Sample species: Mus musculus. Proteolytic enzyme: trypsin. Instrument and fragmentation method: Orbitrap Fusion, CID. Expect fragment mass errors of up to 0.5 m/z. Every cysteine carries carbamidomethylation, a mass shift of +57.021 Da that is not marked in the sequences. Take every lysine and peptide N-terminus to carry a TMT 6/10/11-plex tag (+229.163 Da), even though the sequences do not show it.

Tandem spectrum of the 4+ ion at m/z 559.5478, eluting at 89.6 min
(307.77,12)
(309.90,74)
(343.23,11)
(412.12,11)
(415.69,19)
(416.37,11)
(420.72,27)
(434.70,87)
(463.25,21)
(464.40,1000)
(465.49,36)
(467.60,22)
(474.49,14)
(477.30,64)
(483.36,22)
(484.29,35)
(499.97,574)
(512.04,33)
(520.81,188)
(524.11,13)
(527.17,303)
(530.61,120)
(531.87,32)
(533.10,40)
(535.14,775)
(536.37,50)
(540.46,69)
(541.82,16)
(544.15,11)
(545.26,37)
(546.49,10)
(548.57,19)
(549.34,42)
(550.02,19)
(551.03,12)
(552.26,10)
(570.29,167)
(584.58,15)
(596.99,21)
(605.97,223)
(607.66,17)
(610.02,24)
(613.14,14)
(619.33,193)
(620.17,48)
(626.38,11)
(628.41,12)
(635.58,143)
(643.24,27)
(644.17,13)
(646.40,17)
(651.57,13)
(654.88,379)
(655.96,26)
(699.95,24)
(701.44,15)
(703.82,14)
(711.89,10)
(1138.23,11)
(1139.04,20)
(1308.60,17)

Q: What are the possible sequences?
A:
* DMS[Phospho]PPEGDVAPPKK - 99%

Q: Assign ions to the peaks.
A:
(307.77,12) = n/a
(309.90,74) = n/a
(343.23,11) = n/a
(412.12,11) = n/a
(415.69,19) = n/a
(416.37,11) = n/a
(420.72,27) = n/a
(434.70,87) = b(6)-98^2+
(463.25,21) = b(7)-98^2+
(464.40,1000) = y(4)^2+
(465.49,36) = n/a
(467.60,22) = n/a
(474.49,14) = n/a
(477.30,64) = n/a
(483.36,22) = n/a
(484.29,35) = n/a
(499.97,574) = y(5)^2+
(512.04,33) = n/a
(520.81,188) = b(8)-98^2+
(524.11,13) = n/a
(527.17,303) = n/a
(530.61,120) = n/a
(531.87,32) = y(11)^3+
(533.10,40) = n/a
(535.14,775) = parent-98^4+
(536.37,50) = n/a
(540.46,69) = n/a
(541.82,16) = n/a
(544.15,11) = n/a
(545.26,37) = b(3)-98
(546.49,10) = n/a
(548.57,19) = n/a
(549.34,42) = y(6)^2+
(550.02,19) = n/a
(551.03,12) = n/a
(552.26,10) = n/a
(570.29,167) = n/a
(584.58,15) = n/a
(596.99,21) = n/a
(605.97,223) = b(10)-98^2+
(607.66,17) = n/a
(610.02,24) = n/a
(613.14,14) = n/a
(619.33,193) = b(9)^2+
(620.17,48) = n/a
(626.38,11) = n/a
(628.41,12) = n/a
(635.58,143) = y(8)^2+
(643.24,27) = b(3)
(644.17,13) = b(3) M+1
(646.40,17) = n/a
(651.57,13) = n/a
(654.88,379) = b(10)^2+
(655.96,26) = n/a
(699.95,24) = y(9)^2+
(701.44,15) = n/a
(703.82,14) = n/a
(711.89,10) = n/a
(1138.23,11) = n/a
(1139.04,20) = n/a
(1308.60,17) = n/a

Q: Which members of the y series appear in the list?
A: y4, y5, y6, y8, y9 and y11.

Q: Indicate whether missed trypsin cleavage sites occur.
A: 1: after K13.

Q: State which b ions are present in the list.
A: b3, b9 and b10.

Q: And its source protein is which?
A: Capping protein inhibiting regulator of actin like (Cracdl, E9Q3M9), residues 505 to 518.